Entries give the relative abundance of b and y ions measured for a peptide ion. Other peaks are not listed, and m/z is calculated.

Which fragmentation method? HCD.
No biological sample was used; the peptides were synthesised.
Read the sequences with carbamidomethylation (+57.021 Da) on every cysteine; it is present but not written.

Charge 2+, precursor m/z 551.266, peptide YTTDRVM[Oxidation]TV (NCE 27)
118.086	3 y1
219.134	27 y2
265.118	40 b2
366.166	6 b3
366.169	6 y3
368.685	1 b6 2+
368.687	1 y6 2+
419.210	3 y7 2+
442.203	9 b7 2+
465.238	1 y4
469.734	3 y8 2+
481.193	1 b4
492.726	9 b8 2+
621.339	4 y5
637.294	7 b5
736.362	23 b6
736.366	23 y6
837.413	100 y7
883.398	30 b7
938.461	29 y8
984.445	5 b8

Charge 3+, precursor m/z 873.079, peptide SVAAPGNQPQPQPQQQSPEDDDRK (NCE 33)
147.113	1 y1
187.108	65 b2
258.145	100 b3
303.214	18 y2
329.182	15 b4
389.172	1 y6 2+
418.241	23 y3
437.699	10 y7 2+
481.215	5 y8 2+
483.256	1 b6
533.268	21 y4
609.273	1 y10 2+
648.295	8 y5
673.303	1 y11 2+
721.829	25 y12 2+
725.358	3 b8
777.337	5 y6
834.385	19 y14 2+
874.390	30 y7
946.940	17 y16 2+
961.422	19 y8
1089.481	7 y9
1096.502	3 y19 2+
1145.028	35 y20 2+
1180.547	2 y21 2+
1216.065	3 y22 2+
1217.539	7 y10
1345.598	1 y11
1442.651	24 y12
1667.762	12 y14

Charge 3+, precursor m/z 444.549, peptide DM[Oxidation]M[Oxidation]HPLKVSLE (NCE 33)
148.060	100 y1
261.145	13 y2
263.070	13 b2
274.086	2 b4 2+
348.177	1 y3
393.242	30 y7 2+
410.105	6 b3
443.202	1 b7 2+
447.245	2 y4
461.771	7 y8 2+
535.289	8 y9 2+
547.164	8 b4
575.340	12 y5
608.807	1 y10 2+
688.424	7 y6
757.301	5 b6
785.477	22 y7
885.396	3 b7
922.536	1 y8